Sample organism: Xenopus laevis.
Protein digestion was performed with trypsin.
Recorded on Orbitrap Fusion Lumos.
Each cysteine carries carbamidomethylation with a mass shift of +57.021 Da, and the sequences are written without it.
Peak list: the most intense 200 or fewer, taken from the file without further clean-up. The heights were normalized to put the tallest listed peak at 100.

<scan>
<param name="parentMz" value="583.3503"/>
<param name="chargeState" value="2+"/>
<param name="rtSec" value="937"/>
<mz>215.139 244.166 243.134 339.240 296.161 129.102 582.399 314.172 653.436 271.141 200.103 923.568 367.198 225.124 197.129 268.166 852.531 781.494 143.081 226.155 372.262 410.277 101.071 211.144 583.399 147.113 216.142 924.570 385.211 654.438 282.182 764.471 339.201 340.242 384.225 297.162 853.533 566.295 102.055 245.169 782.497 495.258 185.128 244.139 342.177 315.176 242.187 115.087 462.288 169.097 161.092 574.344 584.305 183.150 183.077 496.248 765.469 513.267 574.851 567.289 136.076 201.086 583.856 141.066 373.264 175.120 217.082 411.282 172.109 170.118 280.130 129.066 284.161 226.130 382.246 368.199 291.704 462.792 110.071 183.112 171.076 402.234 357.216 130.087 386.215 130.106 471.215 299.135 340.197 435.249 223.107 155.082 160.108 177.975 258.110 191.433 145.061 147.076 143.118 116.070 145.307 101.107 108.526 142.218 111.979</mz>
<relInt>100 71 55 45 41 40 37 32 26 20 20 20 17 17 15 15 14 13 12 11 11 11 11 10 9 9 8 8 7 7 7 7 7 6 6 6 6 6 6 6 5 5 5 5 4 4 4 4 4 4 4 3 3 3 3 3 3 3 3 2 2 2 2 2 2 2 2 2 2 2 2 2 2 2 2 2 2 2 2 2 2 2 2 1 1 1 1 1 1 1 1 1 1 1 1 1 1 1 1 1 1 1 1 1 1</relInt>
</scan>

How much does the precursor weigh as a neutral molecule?
1164.686 Da, which is the difference m/z − 1.00728 multiplied by 2.

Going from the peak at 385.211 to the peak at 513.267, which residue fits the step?
The spacing comes out at 128.056. That corresponds to glutamine (Q), residue mass 128.059.

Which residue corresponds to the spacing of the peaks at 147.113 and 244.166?
Spacing 97.053 -> proline (P), residue mass 97.053.

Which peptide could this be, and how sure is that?
ELAAQAPLKPK (confident)

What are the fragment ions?
101.07 is imm(Q) | 101.11 is imm(K) | 102.06 is a1 | 115.09 is internal AA-28 | 129.10 is y1-18 | 130.09 is y1-17 | 130.11 is y1-18 isotope | 143.08 is internal AA | 147.11 is y1 | 169.10 is internal AP | 172.11 is internal AQ-28 | 183.15 is internal PL-28 | 185.13 is internal LA | 200.10 is internal AQ | 211.14 is internal PL | 215.14 is a2 | 216.14 is a2 isotope | 225.12 is b2-18 | 226.13 is b2-18 isotope | 226.16 is y2-18 | 242.19 is internal LK | 243.13 is b2 | 244.14 is b2 isotope | 244.17 is y2 | 245.17 is y2 isotope | 271.14 is internal AAQ | 282.18 is internal APL | 291.70 is y5^2+ | 296.16 is b3-18 | 297.16 is b3-18 isotope | 314.17 is b3 | 315.18 is b3 isotope | 339.24 is internal PLK | 340.24 is internal PLK isotope | 342.18 is internal AAQA | 357.22 is a4 | 367.20 is b4-18 | 368.20 is b4-18 isotope | 372.26 is y3 | 373.26 is y3 isotope | 384.23 is internal LAAQ | 385.21 is b4 | 386.22 is b4 isotope | 410.28 is internal APLK | 411.28 is internal APLK isotope | 462.29 is y9^2+ | 462.79 is y9^2+ isotope | 495.26 is b5-18 | 513.27 is b5 | 566.30 is b6-18 | 574.34 is prec-18^2+ | 574.85 is prec-18^2+ isotope | 653.44 is y6 | 654.44 is y6 isotope | 764.47 is y7-17 | 765.47 is y7-17 isotope | 781.49 is y7 | 782.50 is y7 isotope | 852.53 is y8 | 853.53 is y8 isotope | 923.57 is y9 | 924.57 is y9 isotope

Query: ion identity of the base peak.
m/z 215.139 is identified as a2, representing the first 2 residues (EL), charge 1+, minus CO.

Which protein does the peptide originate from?
Metastasis-associated protein MTA2 (XELAEV_18024204mg, A0A974CZK8), residues 699 to 709 (other genes whose proteins hold it: 3).